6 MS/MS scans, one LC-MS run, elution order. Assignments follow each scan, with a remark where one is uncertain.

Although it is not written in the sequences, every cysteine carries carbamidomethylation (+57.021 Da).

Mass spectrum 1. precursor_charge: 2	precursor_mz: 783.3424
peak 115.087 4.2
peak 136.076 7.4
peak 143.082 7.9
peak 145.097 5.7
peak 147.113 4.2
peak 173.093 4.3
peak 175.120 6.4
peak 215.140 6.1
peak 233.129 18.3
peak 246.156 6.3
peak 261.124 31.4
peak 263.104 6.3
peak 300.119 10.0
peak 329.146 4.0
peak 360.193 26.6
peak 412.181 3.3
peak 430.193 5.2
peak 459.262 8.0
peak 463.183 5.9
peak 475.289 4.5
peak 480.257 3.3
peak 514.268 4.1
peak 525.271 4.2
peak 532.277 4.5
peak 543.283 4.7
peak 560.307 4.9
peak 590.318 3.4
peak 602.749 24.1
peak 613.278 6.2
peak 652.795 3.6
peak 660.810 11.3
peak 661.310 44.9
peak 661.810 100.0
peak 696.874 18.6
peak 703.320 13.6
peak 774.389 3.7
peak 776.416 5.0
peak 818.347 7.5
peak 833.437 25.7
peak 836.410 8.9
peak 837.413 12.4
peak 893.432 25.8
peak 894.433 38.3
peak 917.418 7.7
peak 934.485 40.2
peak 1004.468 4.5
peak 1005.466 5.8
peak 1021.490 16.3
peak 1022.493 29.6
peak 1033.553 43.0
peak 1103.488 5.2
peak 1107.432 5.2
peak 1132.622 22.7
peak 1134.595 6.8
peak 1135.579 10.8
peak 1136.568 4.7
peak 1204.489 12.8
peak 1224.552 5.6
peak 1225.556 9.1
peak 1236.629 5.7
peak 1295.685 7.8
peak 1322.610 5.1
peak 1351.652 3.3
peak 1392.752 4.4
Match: (+26)-SGEYWVDPNQGCK (confidence 0.35); other (confidence 0.65)
Ions assigned:
peak 115.087 4.2 "?"
peak 136.076 7.4 "Imm-Y"
peak 143.082 7.9 "a(2)"
peak 145.097 5.7 "?"
peak 147.113 4.2 "y(1)"
peak 173.093 4.3 "?"
peak 175.120 6.4 "?"
peak 215.140 6.1 "?"
peak 233.129 18.3 "?"
peak 246.156 6.3 "?"
peak 261.124 31.4 "?"
peak 263.104 6.3 "?"
peak 300.119 10.0 "b(3)"
peak 329.146 4.0 "?"
peak 360.193 26.6 "?"
peak 412.181 3.3 "?"
peak 430.193 5.2 "?"
peak 459.262 8.0 "?"
peak 463.183 5.9 "b(4)"
peak 475.289 4.5 "?"
peak 480.257 3.3 "?"
peak 514.268 4.1 "?"
peak 525.271 4.2 "?"
peak 532.277 4.5 "?"
peak 543.283 4.7 "?"
peak 560.307 4.9 "?"
peak 590.318 3.4 "?"
peak 602.749 24.1 "?"
peak 613.278 6.2 "?"
peak 652.795 3.6 "?"
peak 660.810 11.3 "?"
peak 661.310 44.9 "?"
peak 661.810 100.0 "?"
peak 696.874 18.6 "?"
peak 703.320 13.6 "y(6)"
peak 774.389 3.7 "?"
peak 776.416 5.0 "?"
peak 818.347 7.5 "y(7)"
peak 833.437 25.7 "?"
peak 836.410 8.9 "?"
peak 837.413 12.4 "?"
peak 893.432 25.8 "?"
peak 894.433 38.3 "?"
peak 917.418 7.7 "y(8)"
peak 934.485 40.2 "?"
peak 1004.468 4.5 "?"
peak 1005.466 5.8 "?"
peak 1021.490 16.3 "?"
peak 1022.493 29.6 "?"
peak 1033.553 43.0 "?"
peak 1103.488 5.2 "y(9)"
peak 1107.432 5.2 "?"
peak 1132.622 22.7 "?"
peak 1134.595 6.8 "?"
peak 1135.579 10.8 "?"
peak 1136.568 4.7 "?"
peak 1204.489 12.8 "?"
peak 1224.552 5.6 "?"
peak 1225.556 9.1 "?"
peak 1236.629 5.7 "?"
peak 1295.685 7.8 "?"
peak 1322.610 5.1 "?"
peak 1351.652 3.3 "?"
peak 1392.752 4.4 "?"

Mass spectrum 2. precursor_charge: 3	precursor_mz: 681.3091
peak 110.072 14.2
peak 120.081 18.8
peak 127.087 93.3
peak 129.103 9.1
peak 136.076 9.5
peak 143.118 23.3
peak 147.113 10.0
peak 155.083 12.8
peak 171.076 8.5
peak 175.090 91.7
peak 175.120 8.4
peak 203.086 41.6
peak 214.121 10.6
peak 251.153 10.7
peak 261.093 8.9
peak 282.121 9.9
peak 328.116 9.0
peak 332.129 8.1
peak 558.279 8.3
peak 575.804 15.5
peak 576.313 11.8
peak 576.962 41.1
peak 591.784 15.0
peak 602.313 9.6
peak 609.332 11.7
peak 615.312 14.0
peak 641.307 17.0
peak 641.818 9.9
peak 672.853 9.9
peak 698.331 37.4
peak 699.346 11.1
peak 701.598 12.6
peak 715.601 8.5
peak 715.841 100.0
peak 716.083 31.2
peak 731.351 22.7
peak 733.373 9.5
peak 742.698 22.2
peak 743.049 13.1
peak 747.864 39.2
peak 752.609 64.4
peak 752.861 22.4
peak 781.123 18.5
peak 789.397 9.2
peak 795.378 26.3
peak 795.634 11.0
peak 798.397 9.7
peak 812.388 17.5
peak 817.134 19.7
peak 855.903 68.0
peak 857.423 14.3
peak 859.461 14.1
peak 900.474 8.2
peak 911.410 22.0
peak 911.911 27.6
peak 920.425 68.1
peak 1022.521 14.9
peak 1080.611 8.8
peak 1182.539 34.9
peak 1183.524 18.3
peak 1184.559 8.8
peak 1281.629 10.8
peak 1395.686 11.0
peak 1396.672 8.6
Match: AMESEVNVCYKELCGPR (confidence 0.99)
PTMs: only the fixed ones | Theoretical neutral mass: 2040.9067 Da | Source protein: THO complex subunit 5 homolog (Thoc5, Q8BKT7) | Taxon: Mus musculus
Ions assigned:
peak 110.072 14.2 "?"
peak 120.081 18.8 "?"
peak 127.087 93.3 "GP-CO internal"
peak 129.103 9.1 "?"
peak 136.076 9.5 "Imm-Y"
peak 143.118 23.3 "?"
peak 147.113 10.0 "?"
peak 155.083 12.8 "GP internal"
peak 171.076 8.5 "?"
peak 175.090 91.7 "a(2)"
peak 175.120 8.4 "y(1)"
peak 203.086 41.6 "b(2)"
peak 214.121 10.6 "VN internal"
peak 251.153 10.7 "?"
peak 261.093 8.9 "ME internal"
peak 282.121 9.9 "?"
peak 328.116 9.0 "?"
peak 332.129 8.1 "b(3)"
peak 558.279 8.3 "?"
peak 575.804 15.5 "?"
peak 576.313 11.8 "?"
peak 576.962 41.1 "?"
peak 591.784 15.0 "y(9)++"
peak 602.313 9.6 "y(5)"
peak 609.332 11.7 "?"
peak 615.312 14.0 "?"
peak 641.307 17.0 "y(10)++"
peak 641.818 9.9 "?"
peak 672.853 9.9 "?"
peak 698.331 37.4 "y(11)++"
peak 699.346 11.1 "?"
peak 701.598 12.6 "?"
peak 715.601 8.5 "?"
peak 715.841 100.0 "?"
peak 716.083 31.2 "?"
peak 731.351 22.7 "y(6)"
peak 733.373 9.5 "?"
peak 742.698 22.2 "?"
peak 743.049 13.1 "?"
peak 747.864 39.2 "y(12)++"
peak 752.609 64.4 "?"
peak 752.861 22.4 "?"
peak 781.123 18.5 "?"
peak 789.397 9.2 "?"
peak 795.378 26.3 "?"
peak 795.634 11.0 "?"
peak 798.397 9.7 "?"
peak 812.388 17.5 "y(13)++"
peak 817.134 19.7 "?"
peak 855.903 68.0 "y(14)++"
peak 857.423 14.3 "?"
peak 859.461 14.1 "y(7)"
peak 900.474 8.2 "?"
peak 911.410 22.0 "y(15)-H2O++"
peak 911.911 27.6 "y(15)-NH3++"
peak 920.425 68.1 "y(15)++"
peak 1022.521 14.9 "y(8)"
peak 1080.611 8.8 "?"
peak 1182.539 34.9 "y(9)"
peak 1183.524 18.3 "?"
peak 1184.559 8.8 "?"
peak 1281.629 10.8 "y(10)"
peak 1395.686 11.0 "?"
peak 1396.672 8.6 "?"

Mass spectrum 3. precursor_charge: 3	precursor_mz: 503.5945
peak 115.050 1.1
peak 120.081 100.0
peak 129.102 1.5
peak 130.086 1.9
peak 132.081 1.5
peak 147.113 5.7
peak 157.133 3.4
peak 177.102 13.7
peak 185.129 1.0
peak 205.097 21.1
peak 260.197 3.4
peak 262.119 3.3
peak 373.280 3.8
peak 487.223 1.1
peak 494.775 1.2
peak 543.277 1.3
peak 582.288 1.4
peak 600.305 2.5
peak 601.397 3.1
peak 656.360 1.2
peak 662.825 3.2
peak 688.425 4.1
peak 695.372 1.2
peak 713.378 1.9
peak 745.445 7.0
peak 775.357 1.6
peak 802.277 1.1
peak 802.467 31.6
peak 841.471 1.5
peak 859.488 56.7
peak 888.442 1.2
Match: ALAIDHLN(deam)EDQLR (confidence 0.45); other (confidence 0.55)
Ions assigned:
peak 115.050 1.1 "?"
peak 120.081 100.0 "?"
peak 129.102 1.5 "?"
peak 130.086 1.9 "?"
peak 132.081 1.5 "?"
peak 147.113 5.7 "?"
peak 157.133 3.4 "a(2)"
peak 177.102 13.7 "?"
peak 185.129 1.0 "b(2)"
peak 205.097 21.1 "?"
peak 260.197 3.4 "?"
peak 262.119 3.3 "?"
peak 373.280 3.8 "?"
peak 487.223 1.1 "?"
peak 494.775 1.2 "?"
peak 543.277 1.3 "?"
peak 582.288 1.4 "?"
peak 600.305 2.5 "?"
peak 601.397 3.1 "?"
peak 656.360 1.2 "?"
peak 662.825 3.2 "y(11)++"
peak 688.425 4.1 "?"
peak 695.372 1.2 "?"
peak 713.378 1.9 "?"
peak 745.445 7.0 "?"
peak 775.357 1.6 "y(6)"
peak 802.277 1.1 "?"
peak 802.467 31.6 "?"
peak 841.471 1.5 "?"
peak 859.488 56.7 "?"
peak 888.442 1.2 "y(7)"

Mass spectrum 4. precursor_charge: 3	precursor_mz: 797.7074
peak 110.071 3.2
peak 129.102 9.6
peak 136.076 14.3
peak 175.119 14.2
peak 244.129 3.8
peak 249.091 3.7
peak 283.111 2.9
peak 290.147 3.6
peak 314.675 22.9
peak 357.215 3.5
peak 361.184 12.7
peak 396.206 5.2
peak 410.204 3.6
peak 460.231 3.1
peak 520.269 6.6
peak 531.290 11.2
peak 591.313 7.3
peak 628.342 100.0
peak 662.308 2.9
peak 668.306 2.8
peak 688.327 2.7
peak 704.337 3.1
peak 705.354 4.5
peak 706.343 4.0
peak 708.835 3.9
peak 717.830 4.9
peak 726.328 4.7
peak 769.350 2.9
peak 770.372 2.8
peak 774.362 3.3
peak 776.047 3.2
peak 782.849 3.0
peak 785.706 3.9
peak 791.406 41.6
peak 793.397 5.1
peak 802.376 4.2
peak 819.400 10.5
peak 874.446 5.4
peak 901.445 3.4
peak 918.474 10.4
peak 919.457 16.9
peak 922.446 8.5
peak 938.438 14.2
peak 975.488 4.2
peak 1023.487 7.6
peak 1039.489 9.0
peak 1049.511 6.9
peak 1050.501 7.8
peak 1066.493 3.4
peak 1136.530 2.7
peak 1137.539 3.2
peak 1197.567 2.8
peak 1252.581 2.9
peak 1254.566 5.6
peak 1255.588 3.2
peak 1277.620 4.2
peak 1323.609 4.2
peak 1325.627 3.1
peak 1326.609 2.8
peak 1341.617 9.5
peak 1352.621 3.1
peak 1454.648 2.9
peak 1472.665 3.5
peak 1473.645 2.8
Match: KDLYANNVMSGGTTM(ox)YPGIADR as its M+1 isotope (confidence 0.30); other (confidence 0.70)
Ions assigned:
peak 110.071 3.2 "?"
peak 129.102 9.6 "?"
peak 136.076 14.3 "Imm-Y"
peak 175.119 14.2 "y(1)"
peak 244.129 3.8 "b(2)"
peak 249.091 3.7 "TM(ox) internal"
peak 283.111 2.9 "?"
peak 290.147 3.6 "y(2)"
peak 314.675 22.9 "y(6)++"
peak 357.215 3.5 "b(3)"
peak 361.184 12.7 "y(3)"
peak 396.206 5.2 "y(7)++"
peak 410.204 3.6 "b(7)++"
peak 460.231 3.1 "?"
peak 520.269 6.6 "?"
peak 531.290 11.2 "y(5)"
peak 591.313 7.3 "b(5)"
peak 628.342 100.0 "y(6)"
peak 662.308 2.9 "y(13)-H2O++"
peak 668.306 2.8 "?"
peak 688.327 2.7 "b(6)-NH3"
peak 704.337 3.1 "?"
peak 705.354 4.5 "b(6)"
peak 706.343 4.0 "?"
peak 708.835 3.9 "?"
peak 717.830 4.9 "?"
peak 726.328 4.7 "?"
peak 769.350 2.9 "?"
peak 770.372 2.8 "?"
peak 774.362 3.3 "?"
peak 776.047 3.2 "parent-CH4SO+++"
peak 782.849 3.0 "?"
peak 785.706 3.9 "?"
peak 791.406 41.6 "y(7)"
peak 793.397 5.1 "?"
peak 802.376 4.2 "b(7)-NH3"
peak 819.400 10.5 "b(7)"
peak 874.446 5.4 "y(8)-CH4SO"
peak 901.445 3.4 "b(8)-NH3"
peak 918.474 10.4 "b(8)"
peak 919.457 16.9 "?"
peak 922.446 8.5 "?"
peak 938.438 14.2 "y(8)"
peak 975.488 4.2 "y(9)-CH4SO"
peak 1023.487 7.6 "?"
peak 1039.489 9.0 "y(9)"
peak 1049.511 6.9 "b(9)"
peak 1050.501 7.8 "?"
peak 1066.493 3.4 "?"
peak 1136.530 2.7 "b(10)"
peak 1137.539 3.2 "b(10) isotope"
peak 1197.567 2.8 "y(11)"
peak 1252.581 2.9 "?"
peak 1254.566 5.6 "y(12)"
peak 1255.588 3.2 "?"
peak 1277.620 4.2 "y(13)-CH4SO"
peak 1323.609 4.2 "y(13)-H2O"
peak 1325.627 3.1 "?"
peak 1326.609 2.8 "?"
peak 1341.617 9.5 "y(13)"
peak 1352.621 3.1 "?"
peak 1454.648 2.9 "y(14)-H2O"
peak 1472.665 3.5 "y(14)"
peak 1473.645 2.8 "?"

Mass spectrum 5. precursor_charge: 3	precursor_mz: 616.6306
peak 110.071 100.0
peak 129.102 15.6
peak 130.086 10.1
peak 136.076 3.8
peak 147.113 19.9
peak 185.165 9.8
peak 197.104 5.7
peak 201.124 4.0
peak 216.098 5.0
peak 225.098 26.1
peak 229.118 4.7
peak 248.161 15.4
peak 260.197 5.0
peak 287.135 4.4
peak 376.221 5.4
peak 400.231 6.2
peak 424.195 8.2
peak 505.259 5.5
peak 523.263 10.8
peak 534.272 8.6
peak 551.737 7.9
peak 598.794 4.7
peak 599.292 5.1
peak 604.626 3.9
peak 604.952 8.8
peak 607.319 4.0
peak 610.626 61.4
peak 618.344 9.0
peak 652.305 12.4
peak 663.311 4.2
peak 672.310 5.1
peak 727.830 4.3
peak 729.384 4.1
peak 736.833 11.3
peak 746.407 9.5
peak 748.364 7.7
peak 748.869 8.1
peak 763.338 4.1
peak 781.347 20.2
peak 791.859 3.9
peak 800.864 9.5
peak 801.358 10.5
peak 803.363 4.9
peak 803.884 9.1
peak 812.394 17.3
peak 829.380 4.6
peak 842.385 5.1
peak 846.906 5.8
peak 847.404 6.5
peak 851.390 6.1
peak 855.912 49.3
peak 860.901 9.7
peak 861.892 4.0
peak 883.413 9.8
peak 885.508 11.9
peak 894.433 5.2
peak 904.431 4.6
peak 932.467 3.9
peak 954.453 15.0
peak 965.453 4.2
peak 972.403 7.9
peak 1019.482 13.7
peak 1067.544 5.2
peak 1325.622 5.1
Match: HSQAVEELADQLEQTK plus a sodium ion in place of a proton (+21.982 Da), site not determined (confidence 0.90)
Source protein: Myosin-9 (Myh9, Q8VDD5) | Taxon: Mus musculus
Ions assigned:
peak 110.071 100.0 "Imm-H"
peak 129.102 15.6 "y(1)-H2O"
peak 130.086 10.1 "y(1)-NH3"
peak 136.076 3.8 "?"
peak 147.113 19.9 "y(1)"
peak 185.165 9.8 "?"
peak 197.104 5.7 "a(2)"
peak 201.124 4.0 "VE-CO internal"
peak 216.098 5.0 "SQ internal"
peak 225.098 26.1 "b(2)"
peak 229.118 4.7 "VE internal"
peak 248.161 15.4 "y(2)"
peak 260.197 5.0 "?"
peak 287.135 4.4 "SQA internal"
peak 376.221 5.4 "y(3)"
peak 400.231 6.2 "?"
peak 424.195 8.2 "b(4)"
peak 505.259 5.5 "y(4)"
peak 523.263 10.8 "b(5)"
peak 534.272 8.6 "y(9)++"
peak 551.737 7.9 "b(10)++"
peak 598.794 4.7 "y(10)++"
peak 599.292 5.1 "y(10)++ isotope"
peak 604.626 3.9 "?"
peak 604.952 8.8 "?"
peak 607.319 4.0 "?"
peak 610.626 61.4 "parent-H2O+++"
peak 618.344 9.0 "y(5)"
peak 652.305 12.4 "b(6)"
peak 663.311 4.2 "y(11)++"
peak 672.310 5.1 "b(12)++"
peak 727.830 4.3 "b(13)-H2O++"
peak 729.384 4.1 "y(6)-NH3"
peak 736.833 11.3 "b(13)++"
peak 746.407 9.5 "y(6)"
peak 748.364 7.7 "y(13)++"
peak 748.869 8.1 "y(13)++ isotope"
peak 763.338 4.1 "b(7)-H2O"
peak 781.347 20.2 "b(7)"
peak 791.859 3.9 "b(14)-H2O++"
peak 800.864 9.5 "b(14)++"
peak 801.358 10.5 "b(14)++ isotope"
peak 803.363 4.9 "?"
peak 803.884 9.1 "y(14)-NH3++"
peak 812.394 17.3 "y(14)++"
peak 829.380 4.6 "?"
peak 842.385 5.1 "b(15)-H2O++"
peak 846.906 5.8 "y(15)-H2O++"
peak 847.404 6.5 "y(15)-NH3++"
peak 851.390 6.1 "b(15)++"
peak 855.912 49.3 "y(15)++"
peak 860.901 9.7 "?"
peak 861.892 4.0 "?"
peak 883.413 9.8 "y(7)"
peak 885.508 11.9 "?"
peak 894.433 5.2 "b(8)"
peak 904.431 4.6 "?"
peak 932.467 3.9 "?"
peak 954.453 15.0 "y(8)"
peak 965.453 4.2 "?"
peak 972.403 7.9 "?"
peak 1019.482 13.7 "?"
peak 1067.544 5.2 "y(9)"
peak 1325.622 5.1 "y(11)"

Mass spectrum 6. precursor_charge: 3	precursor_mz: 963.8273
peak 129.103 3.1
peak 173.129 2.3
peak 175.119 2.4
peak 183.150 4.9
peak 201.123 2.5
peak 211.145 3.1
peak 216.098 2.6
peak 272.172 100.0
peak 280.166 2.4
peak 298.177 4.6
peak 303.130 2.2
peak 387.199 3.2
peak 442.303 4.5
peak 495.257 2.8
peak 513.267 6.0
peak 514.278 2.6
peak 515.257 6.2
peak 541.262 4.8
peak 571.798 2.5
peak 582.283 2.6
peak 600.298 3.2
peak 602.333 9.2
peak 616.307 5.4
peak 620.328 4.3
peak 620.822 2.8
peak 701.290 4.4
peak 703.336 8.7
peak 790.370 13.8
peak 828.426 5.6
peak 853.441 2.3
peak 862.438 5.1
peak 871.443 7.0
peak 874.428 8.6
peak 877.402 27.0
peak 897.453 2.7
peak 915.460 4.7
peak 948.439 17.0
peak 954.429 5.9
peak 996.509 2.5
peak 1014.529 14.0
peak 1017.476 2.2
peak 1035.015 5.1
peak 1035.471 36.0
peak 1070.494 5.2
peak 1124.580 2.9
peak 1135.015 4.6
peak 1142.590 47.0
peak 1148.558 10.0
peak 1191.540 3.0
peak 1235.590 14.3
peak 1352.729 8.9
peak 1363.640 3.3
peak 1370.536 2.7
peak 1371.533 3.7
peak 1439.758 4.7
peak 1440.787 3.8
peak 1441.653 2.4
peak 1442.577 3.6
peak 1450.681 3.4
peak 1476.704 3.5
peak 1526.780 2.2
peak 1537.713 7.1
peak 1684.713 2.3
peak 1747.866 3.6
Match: unidentified

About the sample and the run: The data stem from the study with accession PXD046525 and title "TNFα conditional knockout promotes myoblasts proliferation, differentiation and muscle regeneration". The material is from Mus musculus. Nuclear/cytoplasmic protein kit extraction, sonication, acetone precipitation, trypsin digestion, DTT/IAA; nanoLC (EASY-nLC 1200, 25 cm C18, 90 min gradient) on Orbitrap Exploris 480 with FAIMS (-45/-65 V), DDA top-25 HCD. Conditions of this sample: material: primary myoblasts; genotype: floxed control (Tnf flox); time: 2 days differentiation; extract: nuclear protein fraction. Digested with trypsin. Acquisition details: instrument Orbitrap Exploris 480, fragmentation HCD.